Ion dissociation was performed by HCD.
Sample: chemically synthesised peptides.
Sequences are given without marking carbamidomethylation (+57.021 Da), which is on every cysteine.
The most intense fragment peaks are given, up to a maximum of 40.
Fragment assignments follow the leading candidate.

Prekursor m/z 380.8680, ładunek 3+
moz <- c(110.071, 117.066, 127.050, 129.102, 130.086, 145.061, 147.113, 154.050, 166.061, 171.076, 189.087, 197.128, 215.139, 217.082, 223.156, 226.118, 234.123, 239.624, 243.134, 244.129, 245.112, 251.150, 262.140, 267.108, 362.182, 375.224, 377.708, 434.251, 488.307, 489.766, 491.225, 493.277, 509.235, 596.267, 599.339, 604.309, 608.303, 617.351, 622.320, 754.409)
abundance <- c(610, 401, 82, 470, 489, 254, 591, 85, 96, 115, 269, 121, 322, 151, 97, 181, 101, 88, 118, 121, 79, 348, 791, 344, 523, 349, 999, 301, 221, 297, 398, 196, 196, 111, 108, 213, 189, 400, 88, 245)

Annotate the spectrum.
147.113 = y1; 262.140 = y2; 375.224 = y3; 488.307 = y4; 617.351 = y5; 754.409 = y6; 377.708 = y6^2+; 434.251 = y7^2+; 145.061 = b2; 129.102 = y1-H2O; 130.086 = y1-NH3; 244.129 = y2-H2O; 245.112 = y2-NH3; 599.339 = y5-H2O; 489.766 = y8-H2O^2+; 127.050 = b2-H2O; 117.066 = a2; 189.087 = internal-SE-CO; 215.139 = internal-EL-CO; 217.082 = internal-SE; 223.156 = internal-LH-CO; 243.134 = internal-EL; 251.150 = internal-LH; 267.108 = internal-HE; 493.277 = internal-LHEI; 509.235 = internal-ELHE; 110.071 = H immonium

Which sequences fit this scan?
GSELHEIIDK
Estimated probability: 99%
Other candidates: -